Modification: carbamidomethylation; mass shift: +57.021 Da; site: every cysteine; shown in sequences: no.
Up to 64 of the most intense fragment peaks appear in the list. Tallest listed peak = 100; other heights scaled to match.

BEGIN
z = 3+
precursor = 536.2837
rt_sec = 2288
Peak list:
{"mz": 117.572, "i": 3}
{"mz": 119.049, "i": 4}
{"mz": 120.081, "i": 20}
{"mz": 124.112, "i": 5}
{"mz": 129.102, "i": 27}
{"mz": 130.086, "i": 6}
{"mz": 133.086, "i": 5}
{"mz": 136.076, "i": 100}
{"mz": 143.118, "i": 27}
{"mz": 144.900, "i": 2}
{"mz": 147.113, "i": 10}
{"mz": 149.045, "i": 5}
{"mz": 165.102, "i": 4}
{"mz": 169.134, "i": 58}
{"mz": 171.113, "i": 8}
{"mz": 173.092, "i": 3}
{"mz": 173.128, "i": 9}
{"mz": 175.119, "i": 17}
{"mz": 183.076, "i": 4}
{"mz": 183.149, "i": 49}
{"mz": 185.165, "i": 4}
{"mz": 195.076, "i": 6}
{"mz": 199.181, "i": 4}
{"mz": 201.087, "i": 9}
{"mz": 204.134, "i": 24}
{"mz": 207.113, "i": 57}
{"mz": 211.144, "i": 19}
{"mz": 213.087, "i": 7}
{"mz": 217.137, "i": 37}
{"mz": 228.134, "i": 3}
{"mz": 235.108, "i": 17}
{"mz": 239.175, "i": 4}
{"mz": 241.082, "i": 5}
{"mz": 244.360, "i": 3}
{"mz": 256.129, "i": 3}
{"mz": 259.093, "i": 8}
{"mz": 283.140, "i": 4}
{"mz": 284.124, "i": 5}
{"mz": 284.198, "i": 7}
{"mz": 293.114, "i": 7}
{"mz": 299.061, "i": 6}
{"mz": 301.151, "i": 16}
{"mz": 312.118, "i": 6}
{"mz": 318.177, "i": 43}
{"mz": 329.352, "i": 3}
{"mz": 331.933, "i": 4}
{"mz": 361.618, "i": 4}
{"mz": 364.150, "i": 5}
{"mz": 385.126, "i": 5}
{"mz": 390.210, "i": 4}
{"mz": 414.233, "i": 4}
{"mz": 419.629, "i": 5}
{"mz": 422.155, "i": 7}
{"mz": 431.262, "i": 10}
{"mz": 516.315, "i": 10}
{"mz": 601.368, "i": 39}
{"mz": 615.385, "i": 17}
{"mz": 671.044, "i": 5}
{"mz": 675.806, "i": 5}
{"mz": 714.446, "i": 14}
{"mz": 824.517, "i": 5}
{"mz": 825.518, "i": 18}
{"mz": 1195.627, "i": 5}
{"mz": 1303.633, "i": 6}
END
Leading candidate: AYEEAETVIGIINGK (0.99)
PTMs: none | Formula: C71H115N17O25 | Calculated monoisotopic mass: 1605.8250 Da | Error: +2.7 ppm | Backbone bonds with an ion: 8 of 14 | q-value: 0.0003 | Protein match: 30S ribosomal protein S1 (rpsA, A0A191W300) | Residues: 101-115 | Order not shown by the fragments: A1-Y2, E4-V8, G10-I11
Fragment matches:
* 136.08 = imm. Y
* 207.11 = a2
* 318.18 = y3
* 601.37 = y6
* 143.12 = int(IG-CO)
* 129.10 = y1-H2O
* 204.13 = y2
* 235.11 = b2
* 301.15 = y3-NH3
* 714.45 = y7
* 431.26 = y4
* 147.11 = y1
* 201.09 = int(EA)
* 259.09 = int(EE)
* 171.11 = int(IG)
* 293.11 = int(YE)
* 284.20 = int(IGI)
* 422.16 = int(YEE)
* 130.09 = y1-NH3
* 364.15 = b3
* 241.08 = int(EE-H2O)
* 414.23 = y4-NH3
* 183.08 = int(EA-H2O)
* 228.13 = int(IN)
* 173.09 = int(EA-CO)

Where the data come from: This sample is of Vibrio anguillarum origin. Protein cleavage by trypsin. The spectra come from Q Exactive, and fragmentation was by HCD.